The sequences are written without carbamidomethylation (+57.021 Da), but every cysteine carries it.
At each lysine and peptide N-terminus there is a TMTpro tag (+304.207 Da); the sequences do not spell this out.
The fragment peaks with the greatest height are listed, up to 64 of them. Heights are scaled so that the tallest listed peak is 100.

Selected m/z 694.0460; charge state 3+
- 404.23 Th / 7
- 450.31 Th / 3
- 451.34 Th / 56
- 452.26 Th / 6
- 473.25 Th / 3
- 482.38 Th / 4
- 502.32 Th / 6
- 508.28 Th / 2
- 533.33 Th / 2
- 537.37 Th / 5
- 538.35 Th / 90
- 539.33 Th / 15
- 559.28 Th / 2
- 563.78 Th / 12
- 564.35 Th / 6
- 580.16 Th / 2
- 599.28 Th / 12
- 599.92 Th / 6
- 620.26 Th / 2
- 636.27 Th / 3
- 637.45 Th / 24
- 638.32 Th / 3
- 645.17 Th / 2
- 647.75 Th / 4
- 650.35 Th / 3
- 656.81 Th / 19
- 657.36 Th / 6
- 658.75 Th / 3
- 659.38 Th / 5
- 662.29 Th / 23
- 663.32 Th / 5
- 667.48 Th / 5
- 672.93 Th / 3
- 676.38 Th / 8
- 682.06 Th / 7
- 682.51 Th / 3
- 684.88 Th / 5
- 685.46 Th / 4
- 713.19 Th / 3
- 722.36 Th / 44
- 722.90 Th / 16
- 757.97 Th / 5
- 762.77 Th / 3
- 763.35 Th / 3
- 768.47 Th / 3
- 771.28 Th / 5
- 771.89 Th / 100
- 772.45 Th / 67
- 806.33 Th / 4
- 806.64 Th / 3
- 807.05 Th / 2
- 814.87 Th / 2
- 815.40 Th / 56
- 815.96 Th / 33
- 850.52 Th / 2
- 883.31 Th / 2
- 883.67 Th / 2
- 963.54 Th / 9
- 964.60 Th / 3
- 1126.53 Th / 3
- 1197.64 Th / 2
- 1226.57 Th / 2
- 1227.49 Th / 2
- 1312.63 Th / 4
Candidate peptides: {"VSGGSGTLYADMVSK": 0.99}
Molecular formula: C78[13C]14H152N18[15N]4O29S
Explained intensity: 63%
Protein: Htaa domain-containing protein (KY5_2269c, A0A291Q726)
Protein's organism: Streptomyces formicae
Measured neutral mass: 2079.116 Da
Assigned peaks:
404.23	b1
451.34	y1
452.26	y1 iso1
482.38	b8^2+
538.35	y2
539.33	y2 iso1
559.28	y7^2+
563.78	b9^2+
599.28	b10^2+
637.45	y3
638.32	y3 iso1
656.81	b11^2+
722.36	b12^2+
768.47	y4
771.89	b13^2+
815.40	b14^2+
850.52	b7
883.67	y5
963.54	b8
964.60	b8 iso1
1126.53	b9
1197.64	b10
1312.63	b11

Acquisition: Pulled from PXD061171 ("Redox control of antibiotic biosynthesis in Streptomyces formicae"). Sample species: Streptomyces formicae. Recorded for this sample: material: whole-cell biomass; medium: SFM agar; time: 5 days growth. The peptides result from digestion with trypsin. Fragmentation was carried out by CID, with Orbitrap Eclipse as the instrument. MS2 resolution: low (0.5 m/z tolerance).